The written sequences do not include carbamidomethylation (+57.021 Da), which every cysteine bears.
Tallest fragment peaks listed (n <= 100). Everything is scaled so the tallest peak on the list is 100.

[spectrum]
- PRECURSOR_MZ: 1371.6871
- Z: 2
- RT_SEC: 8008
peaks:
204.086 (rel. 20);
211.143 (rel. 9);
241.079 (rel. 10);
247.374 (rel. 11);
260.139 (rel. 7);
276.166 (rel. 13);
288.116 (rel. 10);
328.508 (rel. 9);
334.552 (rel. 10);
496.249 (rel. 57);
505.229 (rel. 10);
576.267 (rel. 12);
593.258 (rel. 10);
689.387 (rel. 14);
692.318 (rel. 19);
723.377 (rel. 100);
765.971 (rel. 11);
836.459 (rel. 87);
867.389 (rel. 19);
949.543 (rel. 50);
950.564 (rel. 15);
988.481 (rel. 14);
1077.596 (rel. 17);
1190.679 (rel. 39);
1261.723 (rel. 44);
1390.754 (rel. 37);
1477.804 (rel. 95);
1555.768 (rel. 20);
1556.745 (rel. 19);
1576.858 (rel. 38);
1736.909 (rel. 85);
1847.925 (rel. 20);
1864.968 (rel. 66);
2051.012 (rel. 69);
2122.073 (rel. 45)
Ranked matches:
- VFSSEAAWQCVSEALQILGGLGYTR | 0.99
Modified residues: only the fixed ones
Molecular formula: C122H188N32O38S
Theoretical neutral mass: 2741.3483 Da
Precursor error: +4.1 ppm
Organism: Homo sapiens
Precursor neutral mass: 2741.360 Da
Peak assignments:
- y(2), 276.166
- y(4), 496.249
- y(7), 723.377
- y(8), 836.459
- y(9), 949.543
- y(10), 1077.596
- y(11), 1190.679
- y(12), 1261.723
- y(13), 1390.754
- y(14), 1477.804
- y(15), 1576.858
- y(16), 1736.909
- y(17), 1864.968
- y(18), 2051.012
- y(19), 2122.073
- b(7), 692.318
- y(17)-NH3, 1847.925
- int. SEA, 288.116

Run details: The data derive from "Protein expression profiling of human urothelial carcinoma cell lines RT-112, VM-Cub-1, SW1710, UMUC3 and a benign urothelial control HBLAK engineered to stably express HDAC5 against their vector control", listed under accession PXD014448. The sample comes from Homo sapiens. Cells lysed in urea/thiourea/CHAPS buffer, proteins stacked in acrylamide gel, in-gel trypsin digestion; label-free LC-MS on Ultimate 3000 RSLC with 2 h gradient and Q Exactive Plus, data-dependent top10; MaxQuant LFQ. Conditions of this sample: strain: UM-UC-3; material: cultured cells; genotype: HDAC5 overexpression (lentiviral); health: urothelial carcinoma; medium: DMEM GlutaMAX with 10% fetal calf serum. Protease used: trypsin. Precursors were fragmented using HCD.